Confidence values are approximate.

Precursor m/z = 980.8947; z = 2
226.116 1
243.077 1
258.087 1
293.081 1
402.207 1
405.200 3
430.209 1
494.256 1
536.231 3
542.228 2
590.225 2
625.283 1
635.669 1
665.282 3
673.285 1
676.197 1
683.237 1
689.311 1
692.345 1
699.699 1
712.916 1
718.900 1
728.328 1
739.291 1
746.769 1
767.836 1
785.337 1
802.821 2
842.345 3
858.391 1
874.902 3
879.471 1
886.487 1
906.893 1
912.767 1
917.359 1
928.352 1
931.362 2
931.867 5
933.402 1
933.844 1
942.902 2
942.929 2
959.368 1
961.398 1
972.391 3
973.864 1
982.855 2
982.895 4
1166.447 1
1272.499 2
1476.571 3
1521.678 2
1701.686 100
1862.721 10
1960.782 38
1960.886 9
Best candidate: VC(cam)PQGFSC(cam)C(cam)TVEMEEK
Chance of being right: 99%
Could also be: n/a
Mods: carbamidomethylation on C2, carbamidomethylation on C8 and carbamidomethylation on C9; Chemical formula: C79H125N21O29S4; Share of listed intensity explained: 68%; From protein: Glypican 4 (gpc4, A0A8D0AXH4); Observed mass: 1959.775 Da
Explained peaks: 226.12 -> int PQ, 258.09 -> int C(cam)P, 405.20 -> y3, 430.21 -> int PQGF, 536.23 -> y4, 665.28 -> y5, 689.31 -> b6, 802.82 -> y13++, 842.35 -> y14-H2O++, 931.36 -> y15++, 972.39 -> parent-NH3++, 1272.50 -> y10, 1476.57 -> y12, 1701.69 -> y14, 1960.78 -> parent

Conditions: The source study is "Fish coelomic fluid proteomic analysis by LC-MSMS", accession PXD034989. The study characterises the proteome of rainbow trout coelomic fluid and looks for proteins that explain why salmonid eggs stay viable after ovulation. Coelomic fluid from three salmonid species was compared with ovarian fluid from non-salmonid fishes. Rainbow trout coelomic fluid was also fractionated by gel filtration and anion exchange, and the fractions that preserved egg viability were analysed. Digested with trypsin. The peptides were measured on timsTOF Pro.